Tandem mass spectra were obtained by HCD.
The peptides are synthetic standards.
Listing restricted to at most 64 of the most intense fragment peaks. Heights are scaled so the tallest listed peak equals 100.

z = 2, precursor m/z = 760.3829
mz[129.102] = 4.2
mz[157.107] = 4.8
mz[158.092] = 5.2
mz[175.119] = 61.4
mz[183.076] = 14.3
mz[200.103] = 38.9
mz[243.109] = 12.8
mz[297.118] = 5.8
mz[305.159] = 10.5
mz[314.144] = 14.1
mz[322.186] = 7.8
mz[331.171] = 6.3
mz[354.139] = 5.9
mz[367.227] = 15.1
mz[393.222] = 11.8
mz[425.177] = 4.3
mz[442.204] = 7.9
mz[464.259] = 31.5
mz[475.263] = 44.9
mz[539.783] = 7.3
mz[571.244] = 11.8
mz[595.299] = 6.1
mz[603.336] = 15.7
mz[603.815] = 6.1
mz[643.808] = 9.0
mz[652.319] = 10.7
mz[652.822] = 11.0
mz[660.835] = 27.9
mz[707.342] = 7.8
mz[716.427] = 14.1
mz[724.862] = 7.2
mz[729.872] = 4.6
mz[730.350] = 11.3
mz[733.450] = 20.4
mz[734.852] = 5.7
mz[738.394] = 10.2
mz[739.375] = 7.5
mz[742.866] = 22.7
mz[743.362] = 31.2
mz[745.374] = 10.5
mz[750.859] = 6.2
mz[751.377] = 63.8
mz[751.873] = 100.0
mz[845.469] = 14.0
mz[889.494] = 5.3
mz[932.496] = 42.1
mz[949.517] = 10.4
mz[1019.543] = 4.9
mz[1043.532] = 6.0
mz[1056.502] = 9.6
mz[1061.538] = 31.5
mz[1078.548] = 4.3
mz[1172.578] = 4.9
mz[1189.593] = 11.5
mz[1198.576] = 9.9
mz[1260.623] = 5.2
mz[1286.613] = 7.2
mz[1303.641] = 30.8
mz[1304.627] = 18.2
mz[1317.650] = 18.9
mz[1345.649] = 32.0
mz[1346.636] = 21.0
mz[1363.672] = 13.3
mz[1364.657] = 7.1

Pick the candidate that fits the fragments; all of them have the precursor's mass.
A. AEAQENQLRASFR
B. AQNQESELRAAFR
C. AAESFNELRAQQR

Choose B, AQNQESELRAAFR. Matches (b and y ions) = 5 for A, 19 for B and 3 for C.

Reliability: secure
Explained peaks:
- y1, 175.119
- y2, 322.186
- y3, 393.222
- y4, 464.259
- y6, 733.450
- y6++, 367.227
- y8, 949.517
- y8++, 475.263
- y9++, 539.783
- y10++, 603.815
- y11++, 660.835
- y12++, 724.862
- b2, 200.103
- b3, 314.144
- b4, 442.204
- b5, 571.244
- b9, 1056.502
- b11, 1198.576
- b12, 1345.649
- y1-H2O, 157.107
- y1-NH3, 158.092
- y2-NH3, 305.159
- y5-NH3, 603.336
- y7-NH3, 845.469
- y8-NH3, 932.496
- y9-NH3, 1061.538
- y10-NH3, 1189.593
- y10-NH3++, 595.299
- y11-NH3, 1303.641
- y11-NH3++, 652.319
- b2-NH3, 183.076
- b3-NH3, 297.118
- b4-NH3, 425.177
- a12, 1317.650
- precursor-H2O++, 751.377
- precursor-NH3++, 751.873
- internal QN, 243.109
- y11-NH3++ isotope, 652.822